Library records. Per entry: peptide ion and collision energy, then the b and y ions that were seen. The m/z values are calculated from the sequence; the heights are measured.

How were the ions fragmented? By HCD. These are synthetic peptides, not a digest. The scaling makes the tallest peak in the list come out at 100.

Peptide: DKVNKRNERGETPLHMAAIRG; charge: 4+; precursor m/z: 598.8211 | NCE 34
232.140 1 y2
244.129 11 b2
309.673 1 y6++
343.198 1 b3
345.224 3 y3
378.203 36 y7++
416.262 16 y4
476.583 4 b12+++
487.299 71 y5
508.934 5 b13+++
513.268 4 y14+++
546.629 3 b14+++
570.815 5 b9++
585.336 3 b5
592.315 14 b15+++
599.326 100 b10++
618.339 79 y6
635.995 3 b16+++
659.674 1 b17+++
663.847 5 b11++
683.353 1 b18+++
684.029 3 y18+++
714.371 8 b12++
717.052 3 y19+++
755.398 14 y7
819.440 69 b14++
868.482 1 y8
887.969 5 b15++
1025.540 25 y18++

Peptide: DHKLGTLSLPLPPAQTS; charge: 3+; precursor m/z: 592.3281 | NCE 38
106.050 32 y1
207.098 100 y2
253.093 57 b2
335.156 5 y3
381.188 16 b3
383.216 4 b7++
426.732 13 b8++
483.274 33 b9++
494.272 22 b4
503.246 9 y5
531.801 38 b10++
551.294 7 b5
588.343 49 b11++
600.299 84 y6
636.869 13 b12++
652.341 13 b6
765.425 18 b7
835.467 9 b16++
852.457 24 b8
965.541 34 b9
1062.594 8 b10
1175.678 20 b11

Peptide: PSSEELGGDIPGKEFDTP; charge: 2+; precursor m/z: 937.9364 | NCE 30
185.092 7 b2
272.124 6 b3
401.167 17 b4
530.209 39 b5
643.293 34 b6
700.315 6 b7
757.336 18 b8
872.363 100 b9
889.410 3 y17++
1003.509 73 y9
1118.536 5 y10
1175.558 7 y11
1232.579 25 y12
1345.663 9 y13
1474.706 4 y14
1603.749 2 y15

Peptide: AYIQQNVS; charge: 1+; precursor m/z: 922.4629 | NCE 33
235.108 100 b2
348.192 56 b3
447.220 15 y4
476.250 18 b4
604.309 24 b5
718.352 15 b6
817.420 28 b7

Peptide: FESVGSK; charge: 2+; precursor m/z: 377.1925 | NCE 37
147.113 46 y1
234.145 46 y2
277.118 13 b2
291.166 100 y3
390.235 22 y4
477.267 48 y5
606.309 19 y6

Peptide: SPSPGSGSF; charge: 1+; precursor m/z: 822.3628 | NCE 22
185.092 2 b2
426.198 3 b5
513.230 8 b6
551.246 100 y6
570.252 6 b7
638.278 33 y7
657.284 12 b8
735.331 3 y8

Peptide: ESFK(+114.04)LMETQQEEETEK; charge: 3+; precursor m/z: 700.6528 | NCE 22
147.113 9 y1
217.082 9 b2
276.155 7 y2
377.203 16 y3
446.698 19 y7++
490.231 4 b7++
506.246 20 y4
510.728 22 y8++
540.755 8 b8++
561.251 43 y9++
604.784 10 b9++
606.288 8 b4
625.773 23 y10++
635.288 37 y5
668.814 9 b10++
691.293 55 y11++
719.372 20 b5
733.335 4 b11++
747.835 42 y12++
764.331 79 y6
850.413 17 b6
862.378 3 b13++
868.904 38 y13++
892.389 100 y7
942.438 45 y14++
979.455 14 b7
985.954 9 y15++
1020.448 28 y8
1080.503 5 b8
1121.496 26 y9
1208.562 5 b9
1250.538 14 y10
1381.579 2 y11

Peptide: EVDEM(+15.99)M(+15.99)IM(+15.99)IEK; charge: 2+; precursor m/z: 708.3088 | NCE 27
147.113 57 y1
229.118 36 b2
276.155 70 y2
344.145 9 b3
389.239 70 y3
472.219 36 y7++
473.188 7 b4
536.275 100 y4
536.740 21 y8++
594.253 61 y9++
620.223 5 b5
643.787 12 y10++
649.359 51 y5
767.259 6 b6
796.394 65 y6
943.430 63 y7
1027.378 6 b8
1072.472 20 y8
1140.462 6 b9
1187.499 89 y9
1269.505 2 b10

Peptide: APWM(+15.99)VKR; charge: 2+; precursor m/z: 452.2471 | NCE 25
169.097 12 b2
175.119 10 y1
303.214 3 y2
355.176 3 b3
368.202 25 y5++
402.282 6 y3
416.729 100 y6++
502.212 3 b4
549.318 11 y4
601.280 3 b5
729.375 3 b6
735.397 31 y5
832.450 3 y6

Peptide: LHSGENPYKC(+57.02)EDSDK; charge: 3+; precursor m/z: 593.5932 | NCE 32
147.113 14 y1
251.150 63 b2
262.140 6 y2
319.648 2 b6++
338.182 5 b3
349.172 22 y3
368.175 2 b7++
377.140 2 y6++
441.187 4 y7++
464.199 7 y4
524.246 3 b5
571.245 20 y9++
593.241 9 y5
628.267 11 y10++
638.289 28 b6
692.788 2 y11++
715.804 3 b12++
721.299 14 y12++
753.272 37 y6
764.815 100 y13++
816.833 3 b14++
833.344 8 y14++
881.367 28 y7
898.405 4 b8
1044.430 7 y8
1141.483 19 y9
1255.526 2 y10

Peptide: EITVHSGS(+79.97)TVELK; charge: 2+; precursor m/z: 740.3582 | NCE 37
147.113 100 y1
243.134 42 b2
260.197 59 y2
344.182 26 b3
389.239 23 y3
519.237 14 y9++
580.309 15 b5

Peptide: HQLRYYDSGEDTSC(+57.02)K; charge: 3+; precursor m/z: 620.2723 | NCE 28
147.113 15 y1
248.115 3 y4++
266.125 21 b2
268.159 6 b4++
307.143 22 y2
349.690 1 b5++
379.209 1 b3
394.175 12 y3
431.222 8 b6++
442.177 1 y8++
488.735 47 b7++
495.223 37 y4
532.251 12 b8++
560.762 7 b9++
610.250 14 y5
625.283 17 b10++
682.797 67 b11++
733.321 12 b12++
739.293 4 y6
740.804 7 y12++
776.837 12 b13++
796.314 9 y7
797.346 62 y13++
856.852 6 b14++
861.375 100 y14++
883.346 27 y8
976.464 4 b7
998.373 7 y9

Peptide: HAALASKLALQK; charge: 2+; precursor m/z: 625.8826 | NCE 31
147.113 10 y1
209.103 100 b2
275.171 13 y2
280.140 26 b3
388.255 10 y3
393.224 21 b4
432.259 2 b9++
459.293 10 y4
464.262 14 b5
486.316 2 y9++
488.801 4 b10++
521.835 4 y10++
551.294 8 b6
552.830 10 b11++
557.353 15 y11++
572.377 7 y5
679.389 5 b7
700.472 5 y6
787.504 15 y7
792.473 4 b8
858.541 28 y8
863.510 12 b9
971.625 22 y9
976.594 12 b10
1042.662 64 y10
1104.652 3 b11
1113.699 23 y11

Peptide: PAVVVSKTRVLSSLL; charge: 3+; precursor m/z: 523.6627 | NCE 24
132.102 80 y1
169.097 15 b2
245.186 11 y2
268.166 14 b3
332.218 2 y3
367.234 15 b4
419.250 2 y4
466.302 13 b5
469.793 2 b9++
519.327 3 b10++
552.343 2 y10++
553.334 3 b6
575.869 11 b11++
601.877 3 y11++
619.385 7 b12++
651.411 7 y12++
662.901 70 b13++
700.945 20 y13++
719.443 100 b14++
736.464 11 y14++
888.551 2 y8